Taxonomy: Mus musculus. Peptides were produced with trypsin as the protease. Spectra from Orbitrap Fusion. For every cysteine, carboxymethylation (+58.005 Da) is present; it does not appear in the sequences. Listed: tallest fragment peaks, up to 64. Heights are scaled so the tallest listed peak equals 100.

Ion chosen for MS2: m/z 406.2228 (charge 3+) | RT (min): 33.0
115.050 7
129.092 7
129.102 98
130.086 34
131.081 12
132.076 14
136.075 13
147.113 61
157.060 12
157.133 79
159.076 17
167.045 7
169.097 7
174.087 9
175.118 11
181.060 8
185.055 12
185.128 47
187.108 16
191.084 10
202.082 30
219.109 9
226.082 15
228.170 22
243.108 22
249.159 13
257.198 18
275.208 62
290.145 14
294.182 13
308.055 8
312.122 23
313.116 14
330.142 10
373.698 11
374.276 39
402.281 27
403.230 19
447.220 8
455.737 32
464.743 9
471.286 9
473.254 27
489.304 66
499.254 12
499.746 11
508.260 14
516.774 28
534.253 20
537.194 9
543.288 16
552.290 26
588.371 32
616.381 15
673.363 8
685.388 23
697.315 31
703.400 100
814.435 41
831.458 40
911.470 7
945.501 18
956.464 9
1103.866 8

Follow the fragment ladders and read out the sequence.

Charge 3+ and m/z 406.2228 put the neutral mass of the precursor at 1215.647 Da.

Starting from water plus a proton (19.018), the y series reads from the C-terminus:
y1 147.113: +128.095 = K
y2 275.208: +128.095 = K
y3 374.276: +99.068 = V
y4 489.304: +115.028 = D
y5 588.371: +99.067 = V
y6 703.400: +115.029 = possibly D
y7 831.458: +128.058 = Q
y8 945.501: +114.043 = N
Difference between MH+ and the last y ion: 271.15 = an unread stretch

These steps get as far as [271.15 Da]NQ[115.029 Da]VDVKK, leaving the gaps open.

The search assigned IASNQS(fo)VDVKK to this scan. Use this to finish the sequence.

The gap of 271.15 is IAS, calculated 271.153.
The gap of 115.029 is S(fo), calculated 115.027.
The whole peptide comes to 1215.646 Da, against 1215.647 measured.

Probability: 90%
Fragment assignments: 147.11: y1; 275.21: y2; 374.28: y3; 489.30: y4; 588.37: y5; 703.40: y6; 831.46: y7; 945.50: y8; 473.25: y8++; 516.77: y9++; 552.29: y10++; 185.13: b2; 129.10: y1-H2O; 130.09: y1-NH3; 257.20: y2-H2O; 685.39: y6-H2O; 814.44: y7-NH3; 464.74: y8-NH3++; 508.26: y9-NH3++; 543.29: y10-H2O++; 157.13: a2; 131.08: int. AS-CO; 159.08: int. AS; 174.09: int. SN-CO; 202.08: int. SN; 228.17: int. VK; 243.11: int. NQ; 330.14: int. SNQ